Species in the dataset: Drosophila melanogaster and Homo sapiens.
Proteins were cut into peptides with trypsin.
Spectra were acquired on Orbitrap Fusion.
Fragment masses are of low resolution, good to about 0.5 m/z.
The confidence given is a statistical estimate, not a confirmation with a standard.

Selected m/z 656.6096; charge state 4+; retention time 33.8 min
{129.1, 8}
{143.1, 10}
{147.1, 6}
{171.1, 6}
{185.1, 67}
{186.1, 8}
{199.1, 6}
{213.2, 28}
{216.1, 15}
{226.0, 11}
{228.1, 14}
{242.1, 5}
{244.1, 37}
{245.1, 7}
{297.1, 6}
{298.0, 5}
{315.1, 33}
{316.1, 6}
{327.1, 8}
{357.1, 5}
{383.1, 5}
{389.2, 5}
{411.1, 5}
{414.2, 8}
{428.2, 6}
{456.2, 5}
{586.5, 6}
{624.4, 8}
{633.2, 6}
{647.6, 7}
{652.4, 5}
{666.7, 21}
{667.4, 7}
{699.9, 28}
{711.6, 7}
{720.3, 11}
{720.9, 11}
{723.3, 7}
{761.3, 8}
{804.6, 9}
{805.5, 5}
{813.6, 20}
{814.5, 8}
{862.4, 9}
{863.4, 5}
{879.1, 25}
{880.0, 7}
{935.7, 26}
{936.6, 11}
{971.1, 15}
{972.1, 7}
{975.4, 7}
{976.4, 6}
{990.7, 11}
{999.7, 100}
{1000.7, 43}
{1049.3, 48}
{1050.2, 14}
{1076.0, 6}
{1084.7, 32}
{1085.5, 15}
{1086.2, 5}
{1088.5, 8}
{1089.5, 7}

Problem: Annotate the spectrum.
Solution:
147.1 → y1 +K
389.2 → y3 +LE
633.2 → y5 +ED
761.3 → y6 +K
862.4 → y7 +T
975.4 → y8 +L
1088.5 → y9 +I
720.3 → y12++ +HTI
813.6 → y13++ +W
879.1 → y14++ +M
935.7 → y15++ +L
971.1 → y16++ +A
999.7 → y17++ +G
666.7 → y17+++
1049.3 → y18++ +V
699.9 → y18+++
1084.7 → y19++ +A
213.2 → b2 +VL
327.1 → b3 +N
456.2 → b4 +E
129.1 → y1-H2O
990.7 → y17-H2O++
185.1 → a2
804.6 → y21+++ or y13-H2O++
863.4 → y7 M+1
976.4 → y8 M+1

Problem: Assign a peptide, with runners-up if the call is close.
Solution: VLNEAVGALMWHTIILTKEDLEK [0.99]

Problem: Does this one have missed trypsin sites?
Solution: 1 missed: after K18.

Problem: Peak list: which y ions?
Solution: y1, y3, y5, y6, y7, y8, y9, y12, y13, y14, y15, y16, y17, y18 and y19.